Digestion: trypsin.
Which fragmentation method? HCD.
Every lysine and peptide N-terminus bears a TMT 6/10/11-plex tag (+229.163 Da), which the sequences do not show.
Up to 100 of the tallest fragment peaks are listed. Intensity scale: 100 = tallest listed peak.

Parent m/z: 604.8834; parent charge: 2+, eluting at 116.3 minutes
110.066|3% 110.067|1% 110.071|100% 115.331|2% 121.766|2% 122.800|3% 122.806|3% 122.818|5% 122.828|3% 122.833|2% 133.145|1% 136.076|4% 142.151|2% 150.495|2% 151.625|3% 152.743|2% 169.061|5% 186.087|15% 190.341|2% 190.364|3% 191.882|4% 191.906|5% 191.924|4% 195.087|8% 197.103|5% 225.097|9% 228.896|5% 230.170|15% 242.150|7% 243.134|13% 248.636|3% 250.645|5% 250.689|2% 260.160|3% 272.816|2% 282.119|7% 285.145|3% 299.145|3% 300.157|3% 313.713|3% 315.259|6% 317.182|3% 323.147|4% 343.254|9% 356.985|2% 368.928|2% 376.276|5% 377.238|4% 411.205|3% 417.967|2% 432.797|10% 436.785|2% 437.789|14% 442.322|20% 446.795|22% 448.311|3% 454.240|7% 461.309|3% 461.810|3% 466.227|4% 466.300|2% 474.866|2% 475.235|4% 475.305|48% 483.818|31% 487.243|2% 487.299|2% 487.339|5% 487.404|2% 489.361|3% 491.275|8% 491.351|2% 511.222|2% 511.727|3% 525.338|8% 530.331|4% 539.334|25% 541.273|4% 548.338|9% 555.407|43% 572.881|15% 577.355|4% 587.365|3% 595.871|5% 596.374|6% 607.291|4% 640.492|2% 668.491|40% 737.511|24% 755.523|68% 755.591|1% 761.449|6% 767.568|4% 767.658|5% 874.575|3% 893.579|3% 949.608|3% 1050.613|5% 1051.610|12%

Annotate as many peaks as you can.
260.160 is y2; 317.182 is y3; 454.240 is y4; 541.273 is y5; 343.254 is b1; 442.322 is b2; 555.407 is b3; 668.491 is b4; 755.523 is b5; 446.795 is b6++; 949.608 is b7; 475.305 is b7++; 539.334 is b8++; 242.150 is y2-H2O; 243.134 is y2-NH3; 300.157 is y3-NH3; 737.511 is b5-H2O; 874.575 is b6-H2O; 437.789 is b6-H2O++; 466.300 is b7-H2O++; 530.331 is b8-H2O++; 315.259 is a1; 640.492 is a4; 595.871 is p-H2O++; 596.374 is p-NH3++; 186.087 is internal GQ; 195.087 is internal HG; 197.103 is internal SH-CO; 225.097 is internal SH; 282.119 is internal SHG; 323.147 is internal HGQ; 110.071 is imm. H; 230.170 is intact tag

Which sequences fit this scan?
LVLISHGQL - very high

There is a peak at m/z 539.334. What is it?
The peak at m/z 539.334 comes from b8++, that is, the first 8 residues (LVLISHGQ), charge 2+.

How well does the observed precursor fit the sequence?
Compared with the calculated m/z (604.8819), the error amounts to +2.6 ppm.

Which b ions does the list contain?
b1, b2, b3, b4, b5, b6, b7 and b8.

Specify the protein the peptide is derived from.
PTS fructose transporter subunit IIA (CYJ91_11245, A0AAP8LVF1), residues 4 to 12 (other genes whose proteins hold it: 2).